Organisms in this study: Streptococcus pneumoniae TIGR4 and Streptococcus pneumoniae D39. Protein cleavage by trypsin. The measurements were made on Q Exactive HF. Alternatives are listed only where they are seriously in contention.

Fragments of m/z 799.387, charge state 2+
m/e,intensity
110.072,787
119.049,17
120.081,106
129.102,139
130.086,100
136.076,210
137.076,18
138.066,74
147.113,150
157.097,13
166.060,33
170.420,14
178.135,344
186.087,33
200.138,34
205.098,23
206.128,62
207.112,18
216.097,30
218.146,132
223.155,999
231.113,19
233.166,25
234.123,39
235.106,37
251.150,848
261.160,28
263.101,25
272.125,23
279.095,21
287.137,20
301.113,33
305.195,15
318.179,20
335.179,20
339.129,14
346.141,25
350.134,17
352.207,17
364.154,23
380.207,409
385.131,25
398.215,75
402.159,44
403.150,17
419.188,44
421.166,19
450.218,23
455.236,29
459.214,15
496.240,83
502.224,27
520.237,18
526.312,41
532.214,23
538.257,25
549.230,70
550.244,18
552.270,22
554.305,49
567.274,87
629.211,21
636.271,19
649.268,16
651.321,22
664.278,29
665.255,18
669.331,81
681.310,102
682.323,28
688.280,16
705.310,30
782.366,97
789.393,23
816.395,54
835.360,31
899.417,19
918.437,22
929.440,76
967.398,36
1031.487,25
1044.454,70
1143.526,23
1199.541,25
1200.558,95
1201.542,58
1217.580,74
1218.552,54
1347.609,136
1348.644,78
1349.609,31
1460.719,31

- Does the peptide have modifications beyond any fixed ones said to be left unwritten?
  No, nothing to report.

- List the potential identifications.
  - HLFGVDFTNADYAK	very strong, 99%

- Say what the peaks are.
  imm H 110.072, imm F 120.081, y_1-18 129.102, y_1-17 130.086, imm Y 136.076, y_1 147.113, GV internal 157.097, NA internal 186.087, y_2-18 200.138, FG internal 205.098, YA-28 internal 207.112, TN internal 216.097, y_2 218.146, a_2 223.155, LF-28 internal 233.166, YA internal 235.106, b_2 251.150, LF internal 261.160, DF internal 263.101, GVD internal 272.125, DY internal 279.095, NAD internal 301.113, LFG internal 318.179, ADY internal 350.134, b_3-18 380.207, b_3 398.215, TNAD internal 402.159, FGVD internal 419.188, ADYA internal 421.166, b_8-18^2+ 450.218, b_4 455.236, y_4 496.240, a_5 526.312, y_5-17 550.244, b_5 554.305, y_5 567.274, b_6-18 651.321, y_6-17 664.278, b_6 669.331, y_6 681.310, y_7 782.366, b_7 816.395, y_8 929.440, b_9 1031.487, y_9 1044.454, y_10 1143.526, b_11-18 1199.541, y_11 1200.558, b_11 1217.580, y_12 1347.609, y_13 1460.719